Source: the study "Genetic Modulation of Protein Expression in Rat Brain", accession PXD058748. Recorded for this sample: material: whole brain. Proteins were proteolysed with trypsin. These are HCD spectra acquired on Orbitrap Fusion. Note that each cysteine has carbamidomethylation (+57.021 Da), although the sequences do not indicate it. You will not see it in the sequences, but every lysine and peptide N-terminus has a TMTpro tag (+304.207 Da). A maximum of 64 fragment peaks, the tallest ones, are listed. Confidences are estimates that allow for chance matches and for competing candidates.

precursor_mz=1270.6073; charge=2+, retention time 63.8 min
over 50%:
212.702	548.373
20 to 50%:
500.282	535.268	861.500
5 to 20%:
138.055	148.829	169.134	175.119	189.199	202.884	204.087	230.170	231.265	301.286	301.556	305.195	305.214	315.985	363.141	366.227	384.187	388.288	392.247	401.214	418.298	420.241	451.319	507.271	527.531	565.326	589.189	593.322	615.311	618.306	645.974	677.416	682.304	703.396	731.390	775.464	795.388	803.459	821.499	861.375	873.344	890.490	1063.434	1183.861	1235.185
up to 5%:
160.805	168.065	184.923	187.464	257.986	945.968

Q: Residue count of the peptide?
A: The peptide is 21 residues long.

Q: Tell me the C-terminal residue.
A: Arginine, i.e. R.

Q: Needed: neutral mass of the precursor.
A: 2539.200 Da, where the mass equals 2 times (m/z − 1.00728).

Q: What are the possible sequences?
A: SGGSPLSPVIYDSDMDDVPER, very high

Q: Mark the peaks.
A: 500.282 -> y4, 1063.434 -> y9, 305.214 -> cleaved tag, 593.322 -> b4, 890.490 -> b7, 401.214 -> y3, 615.311 -> y5, 565.326 -> a4, 861.375 -> y7, 775.464 -> a6, 803.459 -> b6, 392.247 -> b1, 384.187 -> y3-NH3, 175.119 -> y1

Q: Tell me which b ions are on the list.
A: b1, b4, b6 and b7.

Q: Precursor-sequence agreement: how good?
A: By calculation the m/z is 1270.6109, which means an error of -2.8 ppm.

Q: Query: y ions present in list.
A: y1, y3, y4, y5, y7 and y9.

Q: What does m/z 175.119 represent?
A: That's y1 at m/z 175.119, in other words the last residue (R), charge 1+.